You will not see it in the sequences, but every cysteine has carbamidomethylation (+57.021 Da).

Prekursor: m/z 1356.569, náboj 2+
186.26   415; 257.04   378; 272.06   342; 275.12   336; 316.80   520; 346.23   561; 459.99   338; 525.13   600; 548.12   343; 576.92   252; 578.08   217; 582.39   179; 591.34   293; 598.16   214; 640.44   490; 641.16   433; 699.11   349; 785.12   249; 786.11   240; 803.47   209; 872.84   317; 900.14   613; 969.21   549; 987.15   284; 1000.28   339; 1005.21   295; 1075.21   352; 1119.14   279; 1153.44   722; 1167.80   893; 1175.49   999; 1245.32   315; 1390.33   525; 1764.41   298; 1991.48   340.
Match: GNQGGGQGFAGNNYNTGGGGQGGNMGGGNR (low)
Observed mass: 2711.123 Da
Fragment assignments:
- 346.23: y_3
- 459.99: y_5
- 591.34: y_6
- 1175.49: y_14
- 1390.33: y_16
- 803.47: b_9
- 987.15: y_11-17
- 582.39: b_7-17
- 785.12: b_9-18
- 272.06: a_3

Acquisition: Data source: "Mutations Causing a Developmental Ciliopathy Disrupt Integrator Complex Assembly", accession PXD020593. The study covers Drosophila melanogaster and Homo sapiens. The sample: strain: S2. The digesting enzyme was trypsin. Mass spectrometer: Orbitrap Fusion. Fragment m/z values are accurate only to about 0.5.